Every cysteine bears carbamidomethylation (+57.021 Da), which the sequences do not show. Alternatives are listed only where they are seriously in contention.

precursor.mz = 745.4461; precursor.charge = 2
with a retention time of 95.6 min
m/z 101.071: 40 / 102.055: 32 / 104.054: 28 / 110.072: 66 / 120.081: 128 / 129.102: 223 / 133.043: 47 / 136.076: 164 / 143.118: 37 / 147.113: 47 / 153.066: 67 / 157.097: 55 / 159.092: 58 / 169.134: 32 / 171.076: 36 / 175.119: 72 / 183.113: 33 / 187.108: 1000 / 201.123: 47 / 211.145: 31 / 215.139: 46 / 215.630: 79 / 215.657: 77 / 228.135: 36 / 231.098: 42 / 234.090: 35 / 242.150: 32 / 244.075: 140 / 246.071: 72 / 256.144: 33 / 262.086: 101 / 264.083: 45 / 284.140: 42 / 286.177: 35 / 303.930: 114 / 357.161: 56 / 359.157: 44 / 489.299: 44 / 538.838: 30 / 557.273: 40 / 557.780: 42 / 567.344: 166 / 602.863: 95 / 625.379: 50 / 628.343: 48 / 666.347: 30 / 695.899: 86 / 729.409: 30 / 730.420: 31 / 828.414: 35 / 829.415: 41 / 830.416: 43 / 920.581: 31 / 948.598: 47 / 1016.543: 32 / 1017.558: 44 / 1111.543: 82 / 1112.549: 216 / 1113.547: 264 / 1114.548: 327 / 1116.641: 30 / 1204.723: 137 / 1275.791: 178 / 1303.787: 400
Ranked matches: {"GVAGALRPLLQGAVPA": "99%"}
PTMs: none | Molecular formula: C67H116N20O18 | Calculated mass: 1488.8776 Da | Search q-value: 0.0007 | Protein: Cytochrome b-c1 complex subunit Rieske, mitochondrial (Uqcrfs1, Q9CR68) | Precursor neutral mass: 1488.878 Da | Peptide ends: one end was not made by the enzyme
Peak identities: y2 187.108, y3 286.177, b2 157.097, b3 228.135, b7 625.379, b10 948.598, b11²⁺ 538.838, b12²⁺ 567.344, b13 1204.723, b13²⁺ 602.863, b14 1303.787, a2 129.102, a14 1275.791, internal-GAL 242.150, immonium Q 101.071

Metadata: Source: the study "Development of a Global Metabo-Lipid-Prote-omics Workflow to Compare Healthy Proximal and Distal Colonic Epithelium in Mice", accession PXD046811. Origin (species): Mus musculus. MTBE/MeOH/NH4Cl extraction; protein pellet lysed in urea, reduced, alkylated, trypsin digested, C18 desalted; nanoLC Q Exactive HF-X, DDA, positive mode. Sample details: genotype: wild type; health: healthy. The proteins had been digested by trypsin. Spectra from Q Exactive HF-X, fragmentation method HCD.